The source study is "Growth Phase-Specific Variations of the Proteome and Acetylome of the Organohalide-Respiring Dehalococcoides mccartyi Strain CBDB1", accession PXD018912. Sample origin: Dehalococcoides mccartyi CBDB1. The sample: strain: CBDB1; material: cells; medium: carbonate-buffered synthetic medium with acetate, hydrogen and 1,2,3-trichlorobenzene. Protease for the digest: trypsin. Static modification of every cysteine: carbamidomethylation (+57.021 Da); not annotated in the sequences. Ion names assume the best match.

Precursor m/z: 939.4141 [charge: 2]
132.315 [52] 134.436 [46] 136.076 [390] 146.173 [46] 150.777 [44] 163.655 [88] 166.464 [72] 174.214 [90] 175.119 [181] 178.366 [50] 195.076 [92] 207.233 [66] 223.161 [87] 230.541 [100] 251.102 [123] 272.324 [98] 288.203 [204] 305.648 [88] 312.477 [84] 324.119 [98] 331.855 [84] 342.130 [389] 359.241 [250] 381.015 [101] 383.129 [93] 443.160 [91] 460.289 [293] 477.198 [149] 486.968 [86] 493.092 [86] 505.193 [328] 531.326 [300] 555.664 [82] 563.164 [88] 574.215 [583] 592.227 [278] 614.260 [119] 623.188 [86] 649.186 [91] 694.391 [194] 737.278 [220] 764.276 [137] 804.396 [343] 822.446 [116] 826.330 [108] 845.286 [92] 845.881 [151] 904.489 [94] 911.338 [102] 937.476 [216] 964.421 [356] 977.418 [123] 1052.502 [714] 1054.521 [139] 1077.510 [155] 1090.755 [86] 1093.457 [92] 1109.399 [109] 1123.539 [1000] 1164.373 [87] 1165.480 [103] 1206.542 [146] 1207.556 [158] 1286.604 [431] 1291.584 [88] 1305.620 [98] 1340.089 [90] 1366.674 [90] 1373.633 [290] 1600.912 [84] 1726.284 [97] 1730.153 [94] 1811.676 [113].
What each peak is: y1 (175.119) | y2 (288.203) | y3 (359.241) | y4 (460.289) | y5 (531.326) | y6 (694.391) | y7 (822.446) | y8 (937.476) | y9 (1052.502) | y10 (1123.539) | y11 (1286.604) | y12 (1373.633) | b3 (342.130) | b4 (505.193) | b5 (592.227) | b7 (826.330) | b2-H2O (195.076) | b3-H2O (324.119) | b5-H2O (574.215) | b6-H2O (737.278) | a4 (477.198) | internal YS (251.102) | immonium Y (136.076)
Possible peptides:
#1 [Gln->pyro-Glu]-QTEYSYADDQYATALR (almost certain)
Mods: cyclisation to pyroglutamate on the N-terminus
Species: Dehalococcoides mccartyi
Measured neutral mass: 1876.814 Da
Order taken from the database: Q1-E3